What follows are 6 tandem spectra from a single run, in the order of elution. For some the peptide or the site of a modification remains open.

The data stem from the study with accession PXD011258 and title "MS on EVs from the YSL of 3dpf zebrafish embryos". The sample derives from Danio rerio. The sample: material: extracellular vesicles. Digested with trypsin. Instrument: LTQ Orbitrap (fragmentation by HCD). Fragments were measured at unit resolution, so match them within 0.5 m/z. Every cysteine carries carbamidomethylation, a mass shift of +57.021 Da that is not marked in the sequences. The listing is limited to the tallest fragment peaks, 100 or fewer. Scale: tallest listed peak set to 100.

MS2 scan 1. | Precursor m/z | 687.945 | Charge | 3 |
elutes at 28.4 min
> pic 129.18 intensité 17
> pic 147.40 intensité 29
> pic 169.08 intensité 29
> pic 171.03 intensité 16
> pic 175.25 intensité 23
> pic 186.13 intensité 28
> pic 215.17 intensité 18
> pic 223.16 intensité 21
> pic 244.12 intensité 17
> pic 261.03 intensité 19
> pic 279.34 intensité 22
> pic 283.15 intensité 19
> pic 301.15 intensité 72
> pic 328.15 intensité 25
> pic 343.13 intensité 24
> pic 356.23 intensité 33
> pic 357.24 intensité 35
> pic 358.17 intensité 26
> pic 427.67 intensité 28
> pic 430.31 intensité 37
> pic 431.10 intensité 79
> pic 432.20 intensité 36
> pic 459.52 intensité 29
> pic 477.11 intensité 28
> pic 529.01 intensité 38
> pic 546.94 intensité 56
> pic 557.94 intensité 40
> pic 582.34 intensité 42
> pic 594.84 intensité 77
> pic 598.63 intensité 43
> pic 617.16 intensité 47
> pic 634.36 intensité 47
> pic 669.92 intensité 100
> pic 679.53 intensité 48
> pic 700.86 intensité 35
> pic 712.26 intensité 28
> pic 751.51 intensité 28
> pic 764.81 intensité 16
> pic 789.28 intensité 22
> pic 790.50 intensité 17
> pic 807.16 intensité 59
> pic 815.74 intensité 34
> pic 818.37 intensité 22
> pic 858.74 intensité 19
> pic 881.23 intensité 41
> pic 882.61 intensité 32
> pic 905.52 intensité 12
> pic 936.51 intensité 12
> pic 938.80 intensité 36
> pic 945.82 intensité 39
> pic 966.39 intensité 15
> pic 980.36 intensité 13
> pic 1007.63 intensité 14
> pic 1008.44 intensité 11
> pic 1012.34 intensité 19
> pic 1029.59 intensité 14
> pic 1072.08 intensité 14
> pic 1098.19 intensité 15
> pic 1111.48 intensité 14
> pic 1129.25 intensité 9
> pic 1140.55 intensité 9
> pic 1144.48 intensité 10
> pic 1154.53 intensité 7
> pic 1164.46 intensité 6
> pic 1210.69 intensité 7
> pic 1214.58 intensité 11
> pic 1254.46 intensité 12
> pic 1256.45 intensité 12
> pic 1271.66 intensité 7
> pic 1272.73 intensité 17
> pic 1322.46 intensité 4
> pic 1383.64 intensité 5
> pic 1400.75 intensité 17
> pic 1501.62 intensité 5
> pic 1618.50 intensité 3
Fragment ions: 129.18: y1-H2O | 169.08: b2-NH3 | 186.13: b2 | 244.12: y2-NH3 | 261.03: y2 | 283.15: b3-H2O | 301.15: b3 | 700.86: y13++ | 712.26: y6 | 751.51: y14++ | 815.74: y15++ | 881.23: y16++ | 905.52: b9 | 938.80: y17++ | 1140.55: y10-NH3 | 1164.46: b12 | 1214.58: y11 | 1271.66: y12 | 1322.46: a13 | 1383.64: y13-NH3 | 1400.75: y13 | 1501.62: y14
First choice: GQDMETEGGGDSWDAHQNK (confident, 99%)
Formula: C82H120N26O35S | Protein: Transmembrane emp24 domain-containing protein 2 isoform X1 (tmed2, A0A8M9Q5S5) | Taxon: Danio rerio | Residues whose order the peaks leave open: G1-Q2, G10-S12, D14-Q17, N18-K19

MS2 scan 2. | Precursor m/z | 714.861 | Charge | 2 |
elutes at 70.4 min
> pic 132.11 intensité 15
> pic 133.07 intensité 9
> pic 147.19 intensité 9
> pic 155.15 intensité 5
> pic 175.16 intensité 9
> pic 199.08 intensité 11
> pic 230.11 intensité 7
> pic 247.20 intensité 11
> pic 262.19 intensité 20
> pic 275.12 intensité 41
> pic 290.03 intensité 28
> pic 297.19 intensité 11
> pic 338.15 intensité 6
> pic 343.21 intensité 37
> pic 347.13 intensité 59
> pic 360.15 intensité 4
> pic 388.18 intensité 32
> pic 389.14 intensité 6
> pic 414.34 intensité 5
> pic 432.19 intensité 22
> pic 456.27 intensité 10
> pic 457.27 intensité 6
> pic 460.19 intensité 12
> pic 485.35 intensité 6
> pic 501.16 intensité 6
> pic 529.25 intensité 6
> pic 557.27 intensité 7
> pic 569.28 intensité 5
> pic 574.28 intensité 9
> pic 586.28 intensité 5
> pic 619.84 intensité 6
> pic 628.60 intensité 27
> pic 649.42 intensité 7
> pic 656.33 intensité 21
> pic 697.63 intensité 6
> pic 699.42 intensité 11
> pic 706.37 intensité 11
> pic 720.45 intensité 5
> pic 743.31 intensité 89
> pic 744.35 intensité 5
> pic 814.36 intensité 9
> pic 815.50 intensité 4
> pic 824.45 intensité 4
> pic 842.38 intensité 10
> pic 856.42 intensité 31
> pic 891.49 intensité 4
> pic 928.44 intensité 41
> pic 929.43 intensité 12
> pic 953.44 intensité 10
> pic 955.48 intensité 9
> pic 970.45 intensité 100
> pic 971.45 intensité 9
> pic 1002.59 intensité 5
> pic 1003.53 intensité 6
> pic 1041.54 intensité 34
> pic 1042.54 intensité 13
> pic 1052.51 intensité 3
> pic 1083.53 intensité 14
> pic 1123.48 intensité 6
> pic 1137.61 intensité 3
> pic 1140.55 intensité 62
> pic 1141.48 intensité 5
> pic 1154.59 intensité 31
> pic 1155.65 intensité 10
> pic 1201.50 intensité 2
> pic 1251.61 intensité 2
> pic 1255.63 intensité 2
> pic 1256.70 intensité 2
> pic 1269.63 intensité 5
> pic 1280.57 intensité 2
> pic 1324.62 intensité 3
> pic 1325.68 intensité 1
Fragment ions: 147.19: y1 | 247.20: a2 | 275.12: b2 | 343.21: y3 | 360.15: a3 | 388.18: b3 | 389.14: b3 13C | 456.27: y4 | 501.16: b4 | 699.42: y6 | 814.36: y7 | 815.50: y7 13C | 928.44: y8 | 929.43: y8 13C | 955.48: b8-H2O | 1041.54: y9 | 1042.54: y9 13C | 1137.61: y10-NH3 | 1154.59: y10 | 1155.65: y10 13C
First choice: NCLINDNELPVK (confident, 99%)
Formula: C60H101N17O21S | Protein: Importin-7 (ipo7, Q6NYN3) | Taxon: Danio rerio | Residues whose order the peaks leave open: N1-C2, N7-E8, P10-V11

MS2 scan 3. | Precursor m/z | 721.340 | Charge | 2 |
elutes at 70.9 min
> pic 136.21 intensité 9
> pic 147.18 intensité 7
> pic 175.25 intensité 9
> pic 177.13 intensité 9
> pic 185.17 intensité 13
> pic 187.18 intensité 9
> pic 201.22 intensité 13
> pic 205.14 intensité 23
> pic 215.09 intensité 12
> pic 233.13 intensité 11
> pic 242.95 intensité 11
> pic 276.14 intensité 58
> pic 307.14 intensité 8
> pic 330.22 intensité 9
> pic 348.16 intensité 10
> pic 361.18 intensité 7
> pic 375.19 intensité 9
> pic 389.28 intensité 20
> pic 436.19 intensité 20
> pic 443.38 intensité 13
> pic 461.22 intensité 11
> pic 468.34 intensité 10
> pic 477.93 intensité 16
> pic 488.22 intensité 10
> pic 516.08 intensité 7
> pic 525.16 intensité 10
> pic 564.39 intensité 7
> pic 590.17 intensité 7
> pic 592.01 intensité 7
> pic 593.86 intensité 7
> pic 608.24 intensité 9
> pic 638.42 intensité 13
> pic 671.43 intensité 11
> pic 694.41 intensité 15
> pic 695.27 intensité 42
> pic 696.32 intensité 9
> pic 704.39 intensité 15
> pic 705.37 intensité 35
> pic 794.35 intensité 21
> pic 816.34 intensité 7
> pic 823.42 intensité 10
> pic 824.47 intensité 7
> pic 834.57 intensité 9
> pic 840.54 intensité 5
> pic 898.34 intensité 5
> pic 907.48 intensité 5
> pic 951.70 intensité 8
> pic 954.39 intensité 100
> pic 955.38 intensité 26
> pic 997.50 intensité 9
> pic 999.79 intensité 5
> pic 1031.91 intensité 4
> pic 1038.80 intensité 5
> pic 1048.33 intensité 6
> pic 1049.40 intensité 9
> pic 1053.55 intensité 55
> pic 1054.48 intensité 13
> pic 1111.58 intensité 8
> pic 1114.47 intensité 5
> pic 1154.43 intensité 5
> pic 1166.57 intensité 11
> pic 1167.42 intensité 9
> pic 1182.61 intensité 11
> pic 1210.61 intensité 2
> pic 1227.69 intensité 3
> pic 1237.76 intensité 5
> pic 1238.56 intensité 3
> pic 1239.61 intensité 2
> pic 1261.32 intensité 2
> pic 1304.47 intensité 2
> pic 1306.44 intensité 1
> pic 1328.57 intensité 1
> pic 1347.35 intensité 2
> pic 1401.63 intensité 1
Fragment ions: 175.25: y1 | 177.13: a2 | 187.18: b2-H2O | 205.14: b2 | 276.14: b3 | 348.16: y7++ | 361.18: a4 | 389.28: b4 | 436.19: y4 | 477.93: y9++ | 488.22: b5 | 638.42: y6 | 695.27: y7 | 696.32: y7 13C | 794.35: y8 | 954.39: y9 | 955.38: y9 13C | 1053.55: y10 | 1054.48: y10 13C | 1166.57: y11 | 1167.42: y11 13C
First choice: GFALVCVGSDSSSR (confident, 99%)
Formula: C59H96N18O22S | Protein: Cleavage and polyadenylation specificity factor subunit 6 (cpsf6, Q6NWC6) | Taxon: Danio rerio | Residues whose order the peaks leave open: G1-F2, S9-D10

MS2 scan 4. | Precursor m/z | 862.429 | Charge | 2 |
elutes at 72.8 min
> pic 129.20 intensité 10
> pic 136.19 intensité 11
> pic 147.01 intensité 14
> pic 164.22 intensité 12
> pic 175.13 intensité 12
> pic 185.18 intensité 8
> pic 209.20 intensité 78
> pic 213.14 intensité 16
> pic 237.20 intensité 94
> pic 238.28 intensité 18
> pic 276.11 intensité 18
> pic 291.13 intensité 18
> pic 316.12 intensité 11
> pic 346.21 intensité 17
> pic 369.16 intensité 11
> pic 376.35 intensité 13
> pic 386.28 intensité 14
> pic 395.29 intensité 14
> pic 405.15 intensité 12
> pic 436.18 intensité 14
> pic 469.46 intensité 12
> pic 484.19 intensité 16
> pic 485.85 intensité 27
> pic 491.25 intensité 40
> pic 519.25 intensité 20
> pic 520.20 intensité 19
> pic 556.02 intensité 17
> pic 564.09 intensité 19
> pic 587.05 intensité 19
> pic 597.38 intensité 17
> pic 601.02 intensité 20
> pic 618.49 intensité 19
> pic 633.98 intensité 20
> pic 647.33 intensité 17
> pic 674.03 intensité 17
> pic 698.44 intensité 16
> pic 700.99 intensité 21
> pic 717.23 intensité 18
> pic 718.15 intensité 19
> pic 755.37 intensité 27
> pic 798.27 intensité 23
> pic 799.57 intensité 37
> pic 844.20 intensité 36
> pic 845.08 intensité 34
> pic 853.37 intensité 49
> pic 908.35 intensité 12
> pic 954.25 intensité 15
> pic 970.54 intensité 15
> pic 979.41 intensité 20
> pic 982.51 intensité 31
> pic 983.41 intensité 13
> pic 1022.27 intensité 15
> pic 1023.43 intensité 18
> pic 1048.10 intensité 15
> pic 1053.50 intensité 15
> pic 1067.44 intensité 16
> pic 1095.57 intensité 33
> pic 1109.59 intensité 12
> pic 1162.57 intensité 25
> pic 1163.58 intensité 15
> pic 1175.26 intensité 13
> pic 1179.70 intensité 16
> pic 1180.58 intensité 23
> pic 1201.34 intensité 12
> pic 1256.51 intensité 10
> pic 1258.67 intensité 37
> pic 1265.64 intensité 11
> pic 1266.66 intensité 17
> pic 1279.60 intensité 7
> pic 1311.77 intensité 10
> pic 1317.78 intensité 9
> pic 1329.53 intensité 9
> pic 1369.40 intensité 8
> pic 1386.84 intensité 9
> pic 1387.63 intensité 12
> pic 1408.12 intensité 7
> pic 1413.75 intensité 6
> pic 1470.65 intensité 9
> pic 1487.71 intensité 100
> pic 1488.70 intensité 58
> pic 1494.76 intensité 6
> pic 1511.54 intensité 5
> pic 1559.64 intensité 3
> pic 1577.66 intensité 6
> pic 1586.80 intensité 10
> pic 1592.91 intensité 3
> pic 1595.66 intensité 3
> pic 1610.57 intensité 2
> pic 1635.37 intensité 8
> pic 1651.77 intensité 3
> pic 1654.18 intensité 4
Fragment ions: 129.20: y1-H2O | 136.19: Y immonium | 147.01: y1 | 209.20: a2 | 237.20: b2 | 276.11: y2-H2O | 395.29: y3 | 601.02: b10++ | 755.37: y6 | 853.37: precursor-H2O++ | 982.51: y8 | 983.41: y8 13C | 1095.57: y9 | 1258.67: y10 | 1329.53: b11 | 1386.84: y11 | 1413.75: b12-NH3 | 1487.71: y12 | 1488.70: y12 13C | 1559.64: b13-H2O | 1577.66: b13 | 1586.80: y13
First choice: HVTQYINLCAETFK (confident, 99%)
Formula: C77H118N20O23S | Protein: Apolipoprotein B-100 (apoba, A0A8N7T7N7) | Taxon: Danio rerio | Residues whose order the peaks leave open: N7-L8, C9-A10, T12-F13

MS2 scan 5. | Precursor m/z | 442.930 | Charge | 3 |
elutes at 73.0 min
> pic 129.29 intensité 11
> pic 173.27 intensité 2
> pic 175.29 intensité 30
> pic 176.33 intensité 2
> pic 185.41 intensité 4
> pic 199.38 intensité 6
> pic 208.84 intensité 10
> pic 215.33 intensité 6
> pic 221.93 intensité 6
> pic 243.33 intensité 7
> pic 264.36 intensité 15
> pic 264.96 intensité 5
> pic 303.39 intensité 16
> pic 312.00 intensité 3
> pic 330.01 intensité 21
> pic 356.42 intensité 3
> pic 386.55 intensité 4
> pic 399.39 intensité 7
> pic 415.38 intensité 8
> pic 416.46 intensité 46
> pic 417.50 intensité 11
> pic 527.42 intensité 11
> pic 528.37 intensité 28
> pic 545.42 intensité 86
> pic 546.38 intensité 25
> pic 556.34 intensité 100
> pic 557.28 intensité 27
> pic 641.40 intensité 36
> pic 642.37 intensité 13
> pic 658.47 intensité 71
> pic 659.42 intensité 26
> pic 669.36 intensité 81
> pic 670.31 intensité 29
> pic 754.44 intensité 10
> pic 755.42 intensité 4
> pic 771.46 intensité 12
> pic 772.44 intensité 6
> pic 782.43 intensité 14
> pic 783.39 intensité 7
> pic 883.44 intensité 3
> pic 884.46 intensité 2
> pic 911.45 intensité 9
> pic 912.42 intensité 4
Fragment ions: 129.29: b2++ | 175.29: y1 | 208.84: y3++ | 330.01: y5++ | 386.55: y6++ | 416.46: y3 | 417.50: y3 13C | 556.34: b5 | 557.28: b5 13C | 658.47: y5 | 659.42: y5 13C | 669.36: b6 | 670.31: b6 13C | 754.44: y6-NH3 | 755.42: y6-NH3 13C | 771.46: y6 | 772.44: y6 13C | 911.45: b8 | 912.42: b8 13C
First choice: QKIADLEIQIR (possible, 55%); QKIADLIEQIR (possible, 45%)
Two adjacent residues could be the other way round.

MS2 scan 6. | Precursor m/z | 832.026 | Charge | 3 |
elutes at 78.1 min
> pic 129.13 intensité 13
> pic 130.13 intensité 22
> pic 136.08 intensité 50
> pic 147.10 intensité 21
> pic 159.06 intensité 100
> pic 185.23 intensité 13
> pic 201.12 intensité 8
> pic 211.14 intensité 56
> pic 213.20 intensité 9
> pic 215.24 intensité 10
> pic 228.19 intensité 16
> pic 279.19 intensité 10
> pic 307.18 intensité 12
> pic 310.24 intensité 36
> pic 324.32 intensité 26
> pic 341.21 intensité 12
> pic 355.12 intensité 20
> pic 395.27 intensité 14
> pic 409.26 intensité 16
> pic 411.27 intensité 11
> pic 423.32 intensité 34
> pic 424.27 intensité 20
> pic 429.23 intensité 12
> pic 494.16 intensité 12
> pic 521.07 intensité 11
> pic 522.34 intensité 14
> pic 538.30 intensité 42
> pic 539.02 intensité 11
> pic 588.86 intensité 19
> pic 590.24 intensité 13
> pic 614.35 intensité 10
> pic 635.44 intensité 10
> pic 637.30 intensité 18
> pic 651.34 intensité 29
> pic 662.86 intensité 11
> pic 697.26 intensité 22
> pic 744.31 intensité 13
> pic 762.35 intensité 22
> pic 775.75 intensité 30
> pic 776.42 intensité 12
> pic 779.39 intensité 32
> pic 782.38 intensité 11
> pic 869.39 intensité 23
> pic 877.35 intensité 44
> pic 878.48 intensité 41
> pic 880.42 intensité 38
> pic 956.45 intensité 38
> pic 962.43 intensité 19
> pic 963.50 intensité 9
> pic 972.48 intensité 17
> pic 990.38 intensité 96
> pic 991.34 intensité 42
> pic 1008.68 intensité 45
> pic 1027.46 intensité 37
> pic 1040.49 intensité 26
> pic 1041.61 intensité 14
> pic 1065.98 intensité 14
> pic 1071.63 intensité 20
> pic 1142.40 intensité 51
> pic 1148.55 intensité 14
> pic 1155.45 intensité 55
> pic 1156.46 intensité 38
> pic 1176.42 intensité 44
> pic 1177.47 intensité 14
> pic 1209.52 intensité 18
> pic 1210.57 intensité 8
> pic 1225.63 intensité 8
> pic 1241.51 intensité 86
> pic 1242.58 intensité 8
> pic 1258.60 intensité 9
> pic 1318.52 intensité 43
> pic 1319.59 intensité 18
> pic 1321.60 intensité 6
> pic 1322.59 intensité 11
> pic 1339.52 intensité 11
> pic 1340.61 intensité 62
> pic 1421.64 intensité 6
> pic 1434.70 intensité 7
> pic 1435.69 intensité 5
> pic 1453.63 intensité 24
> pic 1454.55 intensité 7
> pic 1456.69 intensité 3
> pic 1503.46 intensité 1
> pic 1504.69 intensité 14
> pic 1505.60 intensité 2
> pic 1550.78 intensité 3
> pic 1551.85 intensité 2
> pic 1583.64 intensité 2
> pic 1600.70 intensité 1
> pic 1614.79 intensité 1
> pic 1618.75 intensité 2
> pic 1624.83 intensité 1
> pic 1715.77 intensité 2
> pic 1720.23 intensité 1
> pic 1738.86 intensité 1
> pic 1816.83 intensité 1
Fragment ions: 129.13: y1-H2O | 130.13: y1-NH3 | 136.08: Y immonium | 147.10: y1 | 159.06: W immonium | 211.14: a2 | 310.24: y2 | 411.27: b4 | 494.16: b5-H2O | 538.30: y5 | 588.86: b10++ | 651.34: y6 | 762.35: b7 or y7-NH3 | 779.39: y7 | 877.35: b8 | 880.42: y8 | 962.43: a9 | 972.48: b9-H2O | 990.38: b9 | 991.34: b9 13C | 1040.49: y9 | 1041.61: y9 13C | 1155.45: y10 | 1156.46: y10 13C | 1176.42: b10 | 1177.47: b10 13C | 1318.52: y11 | 1319.59: y11 13C | 1321.60: b11-H2O | 1339.52: b11 | 1454.55: b12 | 1504.69: y12 | 1505.60: y12 13C
First choice: THGDTSYDLWYDCTQINGGYK (confident, 99%)
Formula: C109H152N28O38S | Protein: Peripheral myelin protein 22a isoform X1 (pmp22a, A0A8M2BBU0) | Taxon: Danio rerio | Residues whose order the peaks leave open: T1-D4, T5-D8, N17-G19